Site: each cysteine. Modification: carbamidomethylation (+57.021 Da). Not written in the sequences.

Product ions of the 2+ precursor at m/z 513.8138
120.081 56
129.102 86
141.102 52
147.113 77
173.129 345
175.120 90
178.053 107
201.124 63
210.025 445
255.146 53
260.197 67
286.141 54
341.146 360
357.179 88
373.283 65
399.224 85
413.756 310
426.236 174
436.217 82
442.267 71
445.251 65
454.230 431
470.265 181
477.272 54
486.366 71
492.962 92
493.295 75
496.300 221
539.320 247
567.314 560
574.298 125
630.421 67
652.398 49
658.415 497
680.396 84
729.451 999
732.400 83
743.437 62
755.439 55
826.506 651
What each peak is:
y1 +K 147.11
y2 +I 260.20
y3 +L 373.28
y4 +I 486.37
y6 +GD 658.42
y7 +A 729.45
y8 +P 826.51
y8²⁺ 413.76
b2 +TV 201.12
b5 +PAG 426.24
y1-H2O 129.10
a2 173.13
internal GDI 286.14
internal PAGD 341.15
internal AGDI 357.18
internal GDIL 399.22
internal PAGDI 454.23
internal PAGDIL 567.31
Rank 1: TVPAGDILIK - near certain, 99%
Modifications: none; Elemental formula: C47H83N11O14; Error: +0.9 ppm; Bonds covered: 8 of 9; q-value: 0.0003

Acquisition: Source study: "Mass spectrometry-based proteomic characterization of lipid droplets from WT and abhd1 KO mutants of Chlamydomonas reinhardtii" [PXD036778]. The sample material stems from Chlamydomonas reinhardtii. Conditions of this sample: material: isolated lipid droplets; treatment: nitrogen starvation; genotype: wild type. The proteins had been digested by trypsin. Source instrument: Q Exactive HF.